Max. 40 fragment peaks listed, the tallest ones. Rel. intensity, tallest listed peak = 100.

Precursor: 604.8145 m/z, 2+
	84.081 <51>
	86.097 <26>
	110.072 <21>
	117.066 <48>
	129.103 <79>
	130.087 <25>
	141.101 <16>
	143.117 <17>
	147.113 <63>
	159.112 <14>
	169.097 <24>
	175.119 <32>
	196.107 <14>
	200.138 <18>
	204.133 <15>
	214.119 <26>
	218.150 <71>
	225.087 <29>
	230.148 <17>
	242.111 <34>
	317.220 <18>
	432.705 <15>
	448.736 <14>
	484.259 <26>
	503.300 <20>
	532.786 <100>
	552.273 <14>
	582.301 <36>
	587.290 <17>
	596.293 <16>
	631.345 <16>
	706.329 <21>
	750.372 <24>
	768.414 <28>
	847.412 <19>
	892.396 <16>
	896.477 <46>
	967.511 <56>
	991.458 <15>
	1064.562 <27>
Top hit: [Carbamidomethyl]-SPAGAHQWVAK, 0.75
Measured neutral mass: 1207.614 Da
Ion assignments: 84.08 K-NH3 immonium | 110.07 H immonium | 117.07 a1 | 129.10 y1-H2O | 130.09 y1-NH3 | 141.10 internal PA-CO | 147.11 y1 | 169.10 internal PA | 200.14 y2-H2O | 214.12 a2 | 218.15 y2 | 242.11 b2 | 317.22 y3 | 448.74 y8++ | 484.26 y9++ | 503.30 y4 | 532.79 y10++ | 596.29 prec-NH3++ | 631.35 y5 | 706.33 b7 | 768.41 y6 | 892.40 b8 | 896.48 y8 | 967.51 y9 | 991.46 b9 | 1064.56 y10

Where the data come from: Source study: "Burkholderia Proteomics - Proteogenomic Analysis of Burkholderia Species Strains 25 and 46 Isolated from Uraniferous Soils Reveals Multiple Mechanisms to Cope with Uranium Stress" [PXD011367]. The biological material was derived from Burkholderia sp. H5.7(2011). Sample details: strain: SRS-46; genome: SAMN08567954; material: cells; treatment: untreated (no uranium); dose: 0 µM uranium; time: 1 day; medium: 4 M medium with 0.04% yeast extract. The digesting enzyme was trypsin. The instrument in this experiment was Q Exactive.